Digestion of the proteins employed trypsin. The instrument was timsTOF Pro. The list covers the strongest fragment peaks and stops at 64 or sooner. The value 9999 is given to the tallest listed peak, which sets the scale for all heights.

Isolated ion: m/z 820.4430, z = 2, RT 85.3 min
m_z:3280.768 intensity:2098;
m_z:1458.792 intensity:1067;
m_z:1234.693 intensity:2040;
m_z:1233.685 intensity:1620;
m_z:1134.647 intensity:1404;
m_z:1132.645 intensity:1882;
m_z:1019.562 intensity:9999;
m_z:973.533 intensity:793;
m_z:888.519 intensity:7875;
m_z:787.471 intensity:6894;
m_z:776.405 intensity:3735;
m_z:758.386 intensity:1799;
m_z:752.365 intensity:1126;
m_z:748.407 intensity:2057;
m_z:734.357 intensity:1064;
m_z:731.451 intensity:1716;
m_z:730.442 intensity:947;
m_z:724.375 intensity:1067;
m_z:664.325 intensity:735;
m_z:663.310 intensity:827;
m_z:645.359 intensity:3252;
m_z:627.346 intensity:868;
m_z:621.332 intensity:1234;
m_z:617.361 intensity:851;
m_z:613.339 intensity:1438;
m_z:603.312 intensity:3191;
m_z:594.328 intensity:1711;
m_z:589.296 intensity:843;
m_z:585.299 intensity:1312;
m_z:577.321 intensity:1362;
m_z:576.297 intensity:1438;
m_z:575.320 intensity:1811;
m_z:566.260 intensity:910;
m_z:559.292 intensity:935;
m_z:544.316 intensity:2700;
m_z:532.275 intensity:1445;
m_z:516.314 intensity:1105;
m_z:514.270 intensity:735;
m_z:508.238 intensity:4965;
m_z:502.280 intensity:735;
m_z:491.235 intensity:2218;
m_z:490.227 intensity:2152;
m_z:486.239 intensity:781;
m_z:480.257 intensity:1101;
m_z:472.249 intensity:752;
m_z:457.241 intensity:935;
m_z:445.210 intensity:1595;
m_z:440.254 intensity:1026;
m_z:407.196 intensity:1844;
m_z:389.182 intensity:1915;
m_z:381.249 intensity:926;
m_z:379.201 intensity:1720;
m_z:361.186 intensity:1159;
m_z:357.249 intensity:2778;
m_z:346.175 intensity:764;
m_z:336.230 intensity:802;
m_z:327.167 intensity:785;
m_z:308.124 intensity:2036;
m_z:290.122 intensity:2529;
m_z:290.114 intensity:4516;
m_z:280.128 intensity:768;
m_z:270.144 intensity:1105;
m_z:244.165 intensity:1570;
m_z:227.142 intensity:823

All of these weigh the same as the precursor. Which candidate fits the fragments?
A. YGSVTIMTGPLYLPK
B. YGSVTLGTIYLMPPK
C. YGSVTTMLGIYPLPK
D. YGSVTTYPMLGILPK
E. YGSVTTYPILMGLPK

The answer is A.

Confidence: 99%
Labelled peaks: 1019.562 (y(9)) | 888.519 (y(8)) | 787.471 (y(7)) | 508.238 (b(5)) | 290.114 (b(3)-H2O) | 603.312 (b(6)-H2O) | 357.249 (y(3)) | 490.227 (b(5)-H2O) | 1234.693 (y(11) isotope) | 308.124 (b(3)) | 389.182 (b(4)-H2O) | 1132.645 (y(10)) | 407.196 (b(4)) | 379.201 (a(4)) | 1233.685 (y(11)) | 244.165 (y(2)) | 621.332 (b(6)) | 752.365 (b(7)) | 724.375 (a(7)) | 1458.792 (y(14)-H2O) | 734.357 (b(7)-H2O) | 730.442 (y(6)) | 617.361 (y(11)^2) | 227.142 (y(2)-NH3) | 280.128 (a(3))